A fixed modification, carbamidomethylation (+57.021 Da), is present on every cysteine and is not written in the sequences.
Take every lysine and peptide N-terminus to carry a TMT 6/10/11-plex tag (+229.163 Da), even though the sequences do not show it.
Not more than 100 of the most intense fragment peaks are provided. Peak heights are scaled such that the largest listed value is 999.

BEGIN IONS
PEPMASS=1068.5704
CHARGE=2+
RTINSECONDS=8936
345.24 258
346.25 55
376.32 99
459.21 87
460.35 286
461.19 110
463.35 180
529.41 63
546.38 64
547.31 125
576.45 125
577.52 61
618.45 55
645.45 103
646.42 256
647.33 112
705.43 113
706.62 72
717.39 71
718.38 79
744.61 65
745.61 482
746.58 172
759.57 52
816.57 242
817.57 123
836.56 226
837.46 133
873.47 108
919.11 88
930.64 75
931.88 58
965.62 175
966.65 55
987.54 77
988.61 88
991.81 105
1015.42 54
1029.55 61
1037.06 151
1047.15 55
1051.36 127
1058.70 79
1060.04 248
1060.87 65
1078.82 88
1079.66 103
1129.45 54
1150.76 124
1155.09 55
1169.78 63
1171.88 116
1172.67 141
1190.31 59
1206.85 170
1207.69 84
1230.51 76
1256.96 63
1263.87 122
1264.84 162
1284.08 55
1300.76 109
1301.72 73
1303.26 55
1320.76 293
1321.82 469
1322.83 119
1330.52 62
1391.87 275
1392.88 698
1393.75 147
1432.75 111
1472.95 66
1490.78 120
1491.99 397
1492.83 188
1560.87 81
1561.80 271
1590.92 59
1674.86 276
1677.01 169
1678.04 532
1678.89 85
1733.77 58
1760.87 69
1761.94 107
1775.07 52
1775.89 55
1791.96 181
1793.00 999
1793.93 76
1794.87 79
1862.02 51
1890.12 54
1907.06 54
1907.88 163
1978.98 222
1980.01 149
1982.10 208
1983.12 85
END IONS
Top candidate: N[+0.9840]DSVVAGGGAIEMELSK
Assignment confidence: almost certain, 98%
Precursor error: +3.6 ppm
Share of listed intensity explained: 41%
Backbone bonds with an ion: 16 of 16
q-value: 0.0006
Source protein: T-complex protein 1 subunit eta (CCT7, Q99832)
Residues: 402-418
Order taken from the database: none
Annotated peaks: 345.24 (b1); 376.32 (y1); 460.35 (b2); 461.19 (b2 iso1); 463.35 (y2); 529.41 (b3-H2O); 547.31 (b3); 576.45 (y3); 577.52 (y3 iso1); 618.45 (a4); 646.42 (b4); 647.33 (b4 iso1); 705.43 (y4); 717.39 (a5); 745.61 (b5); 746.58 (b5 iso1); 816.57 (b6); 817.57 (b6 iso1); 836.56 (y5); 837.46 (y5 iso1); 873.47 (b7); 930.64 (b8); 965.62 (y6); 966.65 (y6 iso1); 987.54 (b9); 1058.70 (b10); 1078.82 (y7); 1206.85 (y9); 1207.69 (y9 iso1); 1263.87 (y10); 1300.76 (b12); 1301.72 (b12 iso1); 1320.76 (y11); 1391.87 (y12); 1472.95 (y13-H2O); 1490.78 (y13); 1560.87 (b14); 1677.01 (y15); 1760.87 (b16); 1775.07 (y16-NH3); 1775.89 (y16-NH3 iso1); 1791.96 (y16)

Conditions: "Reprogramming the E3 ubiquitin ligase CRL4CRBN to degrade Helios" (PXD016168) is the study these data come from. Species: Homo sapiens. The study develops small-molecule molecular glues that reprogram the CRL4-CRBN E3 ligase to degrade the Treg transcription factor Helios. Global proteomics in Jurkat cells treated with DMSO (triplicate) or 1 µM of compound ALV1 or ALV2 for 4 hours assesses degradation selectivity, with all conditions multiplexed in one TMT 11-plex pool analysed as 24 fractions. Conditions of this sample: run type: fraction series; strain: Jurkat; material: cells; health: T-cell acute lymphoblastic leukemia cell line; time: 4 hours; tmt channels: vehicle (DMSO) x3, ALV1 1 µM, ALV2 1 µM; fraction: 19. The enzyme used for digestion was trypsin. The spectra come from Orbitrap Fusion Lumos, and fragmentation was by CID. Fragment m/z values are accurate only to about 0.5.